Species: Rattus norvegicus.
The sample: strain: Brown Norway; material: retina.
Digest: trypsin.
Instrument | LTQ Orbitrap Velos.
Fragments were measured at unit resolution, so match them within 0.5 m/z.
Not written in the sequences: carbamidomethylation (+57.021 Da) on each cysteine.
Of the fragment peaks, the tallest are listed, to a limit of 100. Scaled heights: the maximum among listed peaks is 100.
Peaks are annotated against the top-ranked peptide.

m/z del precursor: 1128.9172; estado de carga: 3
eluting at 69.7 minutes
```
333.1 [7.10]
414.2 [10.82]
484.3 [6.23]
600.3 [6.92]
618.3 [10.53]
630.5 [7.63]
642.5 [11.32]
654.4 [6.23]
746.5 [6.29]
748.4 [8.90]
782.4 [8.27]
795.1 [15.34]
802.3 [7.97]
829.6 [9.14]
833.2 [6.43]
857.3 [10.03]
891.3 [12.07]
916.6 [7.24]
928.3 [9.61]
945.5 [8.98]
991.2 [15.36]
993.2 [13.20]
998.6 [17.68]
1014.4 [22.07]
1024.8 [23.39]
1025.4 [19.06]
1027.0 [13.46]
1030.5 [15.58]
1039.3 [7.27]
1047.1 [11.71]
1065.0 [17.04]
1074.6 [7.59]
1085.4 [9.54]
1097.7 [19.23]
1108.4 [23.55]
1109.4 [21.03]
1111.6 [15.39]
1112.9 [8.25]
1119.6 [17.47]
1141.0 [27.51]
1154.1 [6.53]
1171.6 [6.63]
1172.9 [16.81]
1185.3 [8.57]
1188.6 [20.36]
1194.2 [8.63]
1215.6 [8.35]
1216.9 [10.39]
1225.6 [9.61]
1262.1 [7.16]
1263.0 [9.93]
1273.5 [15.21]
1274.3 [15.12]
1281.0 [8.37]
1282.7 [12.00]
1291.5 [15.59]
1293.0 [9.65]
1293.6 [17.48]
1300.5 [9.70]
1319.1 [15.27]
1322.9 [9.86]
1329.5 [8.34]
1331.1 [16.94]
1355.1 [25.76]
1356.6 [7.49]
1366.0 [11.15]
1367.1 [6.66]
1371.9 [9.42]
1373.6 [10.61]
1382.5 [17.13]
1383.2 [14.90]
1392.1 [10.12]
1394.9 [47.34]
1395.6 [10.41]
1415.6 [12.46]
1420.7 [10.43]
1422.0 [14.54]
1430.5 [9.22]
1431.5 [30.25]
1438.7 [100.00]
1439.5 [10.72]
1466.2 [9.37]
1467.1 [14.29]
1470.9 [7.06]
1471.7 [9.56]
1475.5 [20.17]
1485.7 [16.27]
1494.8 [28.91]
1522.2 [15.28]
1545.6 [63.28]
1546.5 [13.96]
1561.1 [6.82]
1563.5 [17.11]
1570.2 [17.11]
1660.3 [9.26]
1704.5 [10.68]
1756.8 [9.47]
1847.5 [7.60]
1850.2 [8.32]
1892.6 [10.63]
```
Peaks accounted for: 642.5: y(6); 782.4: b(7)-H2O; 998.6: y(9); 1074.6: y(29)+++; 1111.6: y(10); 1171.6: b(10); 1185.3: b(21)-H2O++; 1194.2: b(21)++; 1225.6: y(11); 1282.7: y(12) or b(11)-H2O; 1293.6: y(23)++; 1300.5: b(11); 1373.6: a(12); 1394.9: y(25)++; 1438.7: y(26)++; 1470.9: y(14); 1485.7: b(26)++; 1545.6: y(28)++; 1570.2: b(28)++
Potential peptides: {"YMTISGFQ[Deamidated]IEETIDRETSGNLENLLLAVVK": "less likely", "YMTISGFQIEETIDRETSGNLENLLLAVVK at M+1": "less likely", "YMTISGFQIEETIDRETSGN[Deamidated]LENLLLAVVK": "less likely"}
Precursor neutral mass: 3383.730 Da